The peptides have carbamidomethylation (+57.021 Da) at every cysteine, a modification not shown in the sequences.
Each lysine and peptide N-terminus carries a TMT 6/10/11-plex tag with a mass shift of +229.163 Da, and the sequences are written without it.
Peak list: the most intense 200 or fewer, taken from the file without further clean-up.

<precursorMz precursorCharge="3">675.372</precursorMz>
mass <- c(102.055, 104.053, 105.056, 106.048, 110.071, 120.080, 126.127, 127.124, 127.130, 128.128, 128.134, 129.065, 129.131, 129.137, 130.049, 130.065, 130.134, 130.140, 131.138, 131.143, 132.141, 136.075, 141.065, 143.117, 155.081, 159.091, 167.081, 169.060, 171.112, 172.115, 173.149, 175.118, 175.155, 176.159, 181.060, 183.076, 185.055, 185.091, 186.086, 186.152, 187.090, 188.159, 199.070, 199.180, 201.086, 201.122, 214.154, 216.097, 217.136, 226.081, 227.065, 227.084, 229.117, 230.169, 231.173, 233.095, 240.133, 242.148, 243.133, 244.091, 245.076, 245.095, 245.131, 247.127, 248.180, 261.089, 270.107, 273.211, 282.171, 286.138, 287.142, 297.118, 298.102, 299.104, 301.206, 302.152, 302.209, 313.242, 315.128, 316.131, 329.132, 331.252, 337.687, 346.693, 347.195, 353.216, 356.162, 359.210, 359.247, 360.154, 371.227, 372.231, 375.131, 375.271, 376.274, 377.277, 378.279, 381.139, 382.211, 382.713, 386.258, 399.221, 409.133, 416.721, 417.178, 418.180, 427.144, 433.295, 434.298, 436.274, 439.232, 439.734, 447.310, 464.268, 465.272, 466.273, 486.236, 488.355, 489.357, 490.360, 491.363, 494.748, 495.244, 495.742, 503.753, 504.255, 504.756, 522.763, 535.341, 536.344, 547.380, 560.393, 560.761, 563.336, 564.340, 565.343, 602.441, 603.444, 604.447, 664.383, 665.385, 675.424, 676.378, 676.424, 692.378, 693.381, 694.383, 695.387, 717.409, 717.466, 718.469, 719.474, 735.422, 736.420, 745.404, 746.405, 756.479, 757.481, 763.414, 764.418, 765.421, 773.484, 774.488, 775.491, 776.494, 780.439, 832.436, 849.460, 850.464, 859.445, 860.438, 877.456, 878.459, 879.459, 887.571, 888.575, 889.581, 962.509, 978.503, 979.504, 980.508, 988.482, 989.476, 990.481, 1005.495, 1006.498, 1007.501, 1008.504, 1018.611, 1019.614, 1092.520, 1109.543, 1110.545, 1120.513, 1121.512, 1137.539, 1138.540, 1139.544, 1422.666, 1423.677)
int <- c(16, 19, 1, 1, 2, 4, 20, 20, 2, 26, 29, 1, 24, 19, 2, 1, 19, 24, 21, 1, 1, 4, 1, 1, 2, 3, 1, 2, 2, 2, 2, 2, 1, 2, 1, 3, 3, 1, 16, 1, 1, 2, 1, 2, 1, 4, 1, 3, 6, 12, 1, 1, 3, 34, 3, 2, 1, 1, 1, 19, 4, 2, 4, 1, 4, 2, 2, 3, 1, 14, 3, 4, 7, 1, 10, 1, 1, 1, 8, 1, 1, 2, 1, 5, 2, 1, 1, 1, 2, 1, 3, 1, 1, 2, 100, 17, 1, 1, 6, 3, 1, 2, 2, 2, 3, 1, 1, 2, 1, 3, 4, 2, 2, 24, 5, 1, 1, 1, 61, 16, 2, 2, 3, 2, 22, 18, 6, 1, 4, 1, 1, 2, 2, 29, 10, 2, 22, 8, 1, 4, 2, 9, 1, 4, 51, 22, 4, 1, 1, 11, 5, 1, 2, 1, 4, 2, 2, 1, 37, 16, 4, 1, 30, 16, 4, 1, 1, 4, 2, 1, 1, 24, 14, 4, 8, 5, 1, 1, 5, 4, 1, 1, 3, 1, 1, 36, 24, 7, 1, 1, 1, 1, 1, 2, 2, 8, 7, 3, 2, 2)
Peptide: AYVEANQ(deam)MLGDLIK (prob. 99%)
Share of listed intensity explained: 85%
Cleavages seen: 13 of 13
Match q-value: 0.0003
Residues whose order the peaks leave open: none
Assigned peaks:
Imm-E: 102.055
Imm-M: 104.053
Imm-M iso1: 105.056
tag reporter: 126.127
tag reporter: 127.124
tag reporter: 127.130
tag reporter: 128.128
tag reporter: 128.134
tag reporter: 129.131
tag reporter: 129.137
tag reporter: 130.134
tag reporter: 130.140
tag reporter: 131.138
tag reporter: 131.143
tag reporter iso1: 132.141
Imm-Y: 136.075
int(LG-CO): 143.117
int(LG): 171.112
int(EA-H2O): 183.076
int(AN): 186.086
int(AN) iso1: 187.090
int(EA): 201.086
int(VE-CO): 201.122
int(NQ(deam)-CO): 216.097
int(ML-CO): 217.136
int(VE): 229.117
cleaved tag: 230.169
cleaved tag iso1: 231.173
int(Q(deam)M-CO): 233.095
int(NQ(deam)): 244.091
int(NQ(deam)) iso1: 245.095
int(ML): 245.131
int(Q(deam)M): 261.089
a1: 273.211
int(LGD): 286.138
int(LGD) iso1: 287.142
int(EAN-H2O): 297.118
b1: 301.206
int(MLG): 302.152
b1 iso1: 302.209
int(EAN): 315.128
int(EAN) iso1: 316.131
y1-NH3: 359.247
int(NQ(deam)M): 375.131
y1: 376.274
y1 iso1: 377.277
y1 iso2: 378.279
int(LGDL): 399.221
int(MLGD): 417.178
int(MLGD) iso1: 418.180
a2: 436.274
b2: 464.268
b2 iso1: 465.272
b2 iso2: 466.273
y2: 489.357
y2 iso1: 490.360
y2 iso2: 491.363
a3: 535.341
a3 iso1: 536.344
b3: 563.336
b3 iso1: 564.340
b3 iso2: 565.343
y3: 602.441
y3 iso1: 603.444
y3 iso2: 604.447
a4: 664.383
a4 iso1: 665.385
b4: 692.378
b4 iso1: 693.381
b4 iso2: 694.383
b4 iso3: 695.387
y4: 717.466
y4 iso1: 718.469
y4 iso2: 719.474
a5: 735.422
a5 iso1: 736.420
b5-H2O: 745.404
b5-H2O iso1: 746.405
y5-H2O: 756.479
y5-H2O iso1: 757.481
b5: 763.414
b5 iso1: 764.418
b5 iso2: 765.421
y5: 774.488
y5 iso1: 775.491
y5 iso2: 776.494
a6: 849.460
a6 iso1: 850.464
b6-H2O: 859.445
b6-NH3: 860.438
b6: 877.456
b6 iso1: 878.459
b6 iso2: 879.459
y6: 887.571
y6 iso1: 888.575
y6 iso2: 889.581
a7: 978.503
a7 iso1: 979.504
a7 iso2: 980.508
b7-H2O: 988.482
b7-NH3: 989.476
b7-NH3 iso1: 990.481
b7: 1006.498
b7 iso1: 1007.501
b7 iso2: 1008.504
y7: 1018.611
y7 iso1: 1019.614
a8: 1109.543
a8 iso1: 1110.545
b8-NH3: 1120.513
b8-NH3 iso1: 1121.512
b8: 1137.539
b8 iso1: 1138.540
b8 iso2: 1139.544
b11: 1422.666
b11 iso1: 1423.677

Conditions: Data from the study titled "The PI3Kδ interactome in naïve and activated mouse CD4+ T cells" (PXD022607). The analysed material came from Mus musculus. Sample details: material: CD4+ T cell blasts; extract: streptavidin affinity purification; mixed: p110δ-AviTag vs control pull-down, unstimulated vs TCR-stimulated. Proteolysis: trypsin. MS/MS on Q Exactive Plus, fragmentation by HCD.